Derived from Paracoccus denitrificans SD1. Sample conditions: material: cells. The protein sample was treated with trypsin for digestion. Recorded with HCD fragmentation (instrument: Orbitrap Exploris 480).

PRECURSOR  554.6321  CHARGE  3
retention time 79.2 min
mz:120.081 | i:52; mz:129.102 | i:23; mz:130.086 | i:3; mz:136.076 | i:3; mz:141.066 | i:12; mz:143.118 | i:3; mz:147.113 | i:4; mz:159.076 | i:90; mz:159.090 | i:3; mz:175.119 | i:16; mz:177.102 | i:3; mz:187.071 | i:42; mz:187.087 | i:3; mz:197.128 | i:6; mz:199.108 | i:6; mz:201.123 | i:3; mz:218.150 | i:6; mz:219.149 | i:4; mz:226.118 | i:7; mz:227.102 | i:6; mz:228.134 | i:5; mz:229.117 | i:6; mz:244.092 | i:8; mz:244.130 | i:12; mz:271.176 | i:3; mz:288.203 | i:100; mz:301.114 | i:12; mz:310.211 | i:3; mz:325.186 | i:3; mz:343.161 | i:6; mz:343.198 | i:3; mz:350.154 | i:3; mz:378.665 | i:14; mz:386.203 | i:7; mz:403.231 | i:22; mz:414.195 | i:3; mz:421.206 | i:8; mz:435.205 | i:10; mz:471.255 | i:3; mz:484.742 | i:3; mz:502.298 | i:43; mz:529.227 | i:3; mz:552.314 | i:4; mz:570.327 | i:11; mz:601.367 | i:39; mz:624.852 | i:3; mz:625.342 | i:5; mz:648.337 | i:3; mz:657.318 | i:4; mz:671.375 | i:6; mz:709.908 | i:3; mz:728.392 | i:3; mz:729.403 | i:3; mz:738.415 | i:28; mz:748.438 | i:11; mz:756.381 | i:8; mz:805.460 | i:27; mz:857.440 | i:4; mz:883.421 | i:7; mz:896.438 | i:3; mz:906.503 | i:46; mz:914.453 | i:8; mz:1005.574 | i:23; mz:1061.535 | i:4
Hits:
1) DAGGIDKVTGFVVDLR - high, 99%
Formula: C73H120N20O24; Calculated monoisotopic mass: 1660.8784 Da; Error: -2.4 ppm; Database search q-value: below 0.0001; Organism: Paracoccus denitrificans; Stretches of unproven order: D1-A2
Fragment matches: 175.12: y1 | 288.20: y2 | 403.23: y3 | 502.30: y4 | 601.37: y5 | 748.44: y6 | 805.46: y7 | 906.50: y8 | 1005.57: y9 | 624.85: y11 2+ | 709.91: y13 2+ | 738.42: y14 2+ | 187.07: b2 | 244.09: b3 | 301.11: b4 | 414.20: b5 | 529.23: b6 | 657.32: b7 | 756.38: b8 | 857.44: b9 | 914.45: b10 | 1061.54: b11 | 271.18: y2-NH3 | 386.20: y3-NH3 | 729.40: y14-H2O 2+ | 896.44: b10-H2O | 159.08: a2 | 728.39: a8 | 201.12: internal VT | 228.13: internal GGI | 229.12: internal ID | 244.13: internal DK | 343.16: internal GGID | 343.20: internal DKV | 120.08: immonium F